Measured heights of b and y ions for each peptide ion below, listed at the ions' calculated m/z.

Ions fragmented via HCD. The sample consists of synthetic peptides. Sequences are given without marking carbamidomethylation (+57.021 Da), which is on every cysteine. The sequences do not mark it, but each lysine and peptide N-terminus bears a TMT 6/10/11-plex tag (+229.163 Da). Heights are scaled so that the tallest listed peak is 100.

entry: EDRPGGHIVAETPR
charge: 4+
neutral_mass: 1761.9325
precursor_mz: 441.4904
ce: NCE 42
peaks:
  175.119: 29  # y1
  272.172: 23  # y2
  315.674: 12  # b3++
  326.837: 2  # b7+++
  359.213: 8  # b1
  373.219: 25  # y3
  392.711: 4  # b5++
  421.222: 58  # b6++
  474.240: 21  # b2
  489.751: 100  # b7++
  502.262: 15  # y4
  530.281: 4  # b13+++
  546.293: 4  # b8++
  573.299: 62  # y5
  630.341: 2  # b3
  672.367: 21  # y6
  785.452: 2  # y7
  841.437: 12  # b6
  978.495: 6  # b7

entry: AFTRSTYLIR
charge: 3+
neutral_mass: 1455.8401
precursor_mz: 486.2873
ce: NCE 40
peaks:
  175.119: 100  # y1
  288.203: 16  # y2
  301.207: 35  # b1
  353.216: 8  # b4++
  396.732: 2  # b5++
  401.287: 20  # y3
  447.256: 14  # b6++
  448.276: 29  # b2
  505.293: 5  # y8++
  528.787: 24  # b7++
  549.323: 16  # b3
  564.350: 21  # y4
  578.827: 4  # y9++
  585.329: 16  # b8++
  665.398: 15  # y5
  752.430: 30  # y6
  893.504: 3  # b6
  1056.568: 4  # b7
  1169.652: 2  # b8

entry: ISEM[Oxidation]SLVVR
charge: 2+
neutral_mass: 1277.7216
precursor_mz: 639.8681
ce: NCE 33
peaks:
  175.119: 100  # y1
  274.187: 7  # y2
  343.254: 58  # b1
  373.256: 5  # y3
  430.286: 11  # b2
  486.340: 13  # y4
  559.329: 23  # b3
  706.364: 4  # b4
  720.407: 7  # y6
  793.396: 13  # b5
  849.450: 2  # y7
  906.480: 13  # b6
  936.482: 17  # y8
  1005.549: 14  # b7
  1104.617: 10  # b8

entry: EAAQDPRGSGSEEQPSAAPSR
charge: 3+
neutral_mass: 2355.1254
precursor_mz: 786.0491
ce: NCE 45
peaks:
  175.119: 26  # y1
  262.151: 2  # y2
  343.185: 5  # y7++
  359.204: 60  # y3
  430.241: 47  # y4
  501.278: 36  # y5
  588.310: 6  # y6
  629.346: 25  # b4
  643.320: 8  # b11++
  685.363: 32  # y7
  707.842: 4  # b12++
  744.373: 100  # b5
  758.361: 4  # y15++
  772.363: 16  # b13++
  806.887: 50  # y16++
  813.421: 13  # y8
  836.392: 2  # b14++
  942.464: 10  # y9
  1071.506: 4  # y10
  1158.539: 4  # y11
  1215.560: 6  # y12
  1302.592: 5  # y13
  1359.614: 17  # y14

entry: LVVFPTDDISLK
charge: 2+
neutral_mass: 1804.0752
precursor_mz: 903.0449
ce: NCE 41
peaks:
  343.254: 87  # b1
  376.276: 38  # y1
  442.323: 100  # b2
  489.360: 15  # y2
  541.391: 65  # b3
  559.319: 1  # y8++
  576.392: 26  # y3
  688.460: 24  # b4
  689.476: 25  # y4
  804.503: 13  # y5
  919.530: 5  # y6
  1001.587: 3  # b7
  1020.577: 4  # y7
  1116.614: 7  # b8
  1117.630: 25  # y8
  1264.699: 8  # y9
  1316.730: 1  # b10
  1363.767: 3  # y10
  1462.835: 2  # y11

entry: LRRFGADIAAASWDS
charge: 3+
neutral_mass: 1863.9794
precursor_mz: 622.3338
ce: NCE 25
peaks:
  221.077: 50  # y2
  523.309: 33  # b7++
  650.888: 17  # b10++
  686.407: 67  # b11++
  729.923: 100  # b12++
  822.962: 50  # b13++
  880.476: 33  # b14++

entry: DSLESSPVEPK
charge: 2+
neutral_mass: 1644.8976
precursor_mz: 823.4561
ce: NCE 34
peaks:
  345.197: 18  # b1
  376.276: 9  # y1
  432.229: 14  # b2
  473.328: 100  # y2
  545.313: 11  # b3
  602.371: 10  # y3
  674.356: 18  # b4
  701.440: 1  # y4
  761.388: 12  # b5
  798.492: 17  # y5
  848.420: 17  # b6
  885.524: 4  # y6
  945.473: 1  # b7
  972.556: 5  # y7
  1044.541: 5  # b8
  1101.599: 2  # y8
  1173.584: 13  # b9
  1301.715: 2  # y10

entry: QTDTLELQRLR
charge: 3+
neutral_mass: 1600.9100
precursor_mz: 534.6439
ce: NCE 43
peaks:
  175.119: 62  # y1
  222.656: 3  # y3++
  286.685: 3  # y4++
  288.203: 19  # y2
  343.227: 37  # y5++
  358.229: 33  # b1
  407.748: 5  # y6++
  444.304: 5  # y3
  459.276: 17  # b2
  464.290: 8  # y7++
  514.814: 45  # y8++
  572.363: 6  # y4
  574.303: 100  # b3
  622.852: 8  # y10++
  657.864: 7  # b9++
  675.351: 54  # b4
  685.447: 7  # y5
  714.406: 6  # b10++
  788.435: 17  # b5
  814.489: 5  # y6
  917.478: 13  # b6
  927.573: 3  # y7
  1028.621: 2  # y8
  1030.562: 2  # b7
  1143.648: 1  # y9
  1158.620: 1  # b8
  1244.696: 2  # y10

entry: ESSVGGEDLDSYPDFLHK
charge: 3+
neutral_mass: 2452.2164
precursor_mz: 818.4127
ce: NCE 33
peaks:
  257.171: 36  # y2++
  313.713: 10  # y3++
  359.213: 9  # b1
  376.276: 62  # y1
  387.247: 21  # y4++
  444.761: 6  # y5++
  446.245: 7  # b2
  493.287: 100  # y6++
  513.335: 98  # y2
  533.277: 15  # b3
  574.819: 14  # y7++
  618.335: 11  # y8++
  626.419: 28  # y3
  632.345: 50  # b4
  675.848: 2  # y9++
  689.367: 21  # b5
  732.390: 4  # y10++
  746.388: 15  # b6
  773.487: 19  # y4
  875.431: 20  # b7
  888.514: 14  # y5
  985.567: 93  # y6
  990.458: 65  # b8
  1039.481: 1  # b17++
  1048.013: 1  # y17++
  1103.542: 10  # b9
  1148.630: 6  # y7
  1218.569: 25  # b10
  1235.662: 4  # y8
  1305.601: 22  # b11
  1350.689: 4  # y9
  1468.664: 12  # b12
  1680.744: 2  # b14

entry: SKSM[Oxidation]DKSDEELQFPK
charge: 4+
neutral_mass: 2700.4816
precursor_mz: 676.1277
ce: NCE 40
peaks:
  237.168: 14  # y2++
  317.202: 6  # b1
  337.734: 2  # b2++
  376.276: 35  # y1
  381.250: 1  # b3++
  431.273: 2  # y5++
  473.328: 100  # y2
  512.281: 2  # b5++
  528.295: 5  # b8+++
  560.316: 1  # y7++
  571.310: 2  # b9+++
  614.324: 9  # b10+++
  620.397: 17  # y3
  652.018: 3  # b11+++
  674.460: 1  # b2
  694.705: 3  # b12+++
  748.456: 5  # y4
  791.939: 2  # b8++
  839.974: 3  # y10++
  856.461: 1  # b9++
  861.540: 3  # y5
  920.982: 6  # b10++
  977.524: 1  # b11++
  1119.625: 2  # y7
  1163.614: 2  # b14++